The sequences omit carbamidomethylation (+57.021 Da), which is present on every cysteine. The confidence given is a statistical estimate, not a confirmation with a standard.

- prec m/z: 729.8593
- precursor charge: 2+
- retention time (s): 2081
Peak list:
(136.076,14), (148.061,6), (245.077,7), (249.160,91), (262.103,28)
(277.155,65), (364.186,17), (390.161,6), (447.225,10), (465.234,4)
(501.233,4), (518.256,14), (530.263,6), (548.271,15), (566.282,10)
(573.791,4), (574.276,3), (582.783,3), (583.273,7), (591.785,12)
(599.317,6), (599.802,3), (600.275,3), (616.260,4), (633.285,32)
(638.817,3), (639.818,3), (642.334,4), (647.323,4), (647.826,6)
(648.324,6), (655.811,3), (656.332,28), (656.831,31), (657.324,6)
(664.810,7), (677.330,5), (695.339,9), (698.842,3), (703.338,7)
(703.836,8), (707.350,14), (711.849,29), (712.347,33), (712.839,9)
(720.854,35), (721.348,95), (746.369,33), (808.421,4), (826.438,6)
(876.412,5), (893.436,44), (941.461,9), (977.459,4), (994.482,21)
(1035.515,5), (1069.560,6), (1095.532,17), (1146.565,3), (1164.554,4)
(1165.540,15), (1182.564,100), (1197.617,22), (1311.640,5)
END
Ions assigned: 1182.56 y10+; 721.35 prec-NH3++; 249.16 a2+; 277.16 b2+; 893.44 y7+; 720.85 prec-H2O++; 746.37 y6+; 633.29 y5+; 656.83 b11++ isotope; 262.10 y2+; 656.33 b11++; 1197.62 b10+; 994.48 y8+; 364.19 b3+; 1095.53 y9+; 548.27 y9++; 1165.54 y10-NH3+; 136.08 immonium Y; 518.26 y4+; 591.79 y10++; 447.23 y7++; 566.28 b5+; 941.46 b8+; 695.34 b6-H2O+; 245.08 y2-NH3+; 583.27 y10-NH3++; 826.44 b7+; 390.16 y3+; 1069.56 b9+; 599.32 b10++; 648.32 y11++; 148.06 y1+; 647.83 b11-NH3++; 876.41 y7-NH3+; 808.42 b7-H2O+; 977.46 y8-NH3+; 616.26 y5-NH3+; 1164.55 y10-H2O+; 501.23 y4-NH3+; 647.32 b11-H2O++; 465.23 b4+; 582.78 y10-H2O++; 639.82 y11-NH3++
Potential peptides:
1. YISTTFLDKQNE (confident)
Mods: none
Molecular formula: C65H99N15O23
Precursor error: +0.2 ppm
Backbone bonds with an ion: 11 of 11
Precursor neutral mass: 1457.704 Da

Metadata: The sample: run type: standard. The method of fragmentation was HCD. Source: synthetic peptides.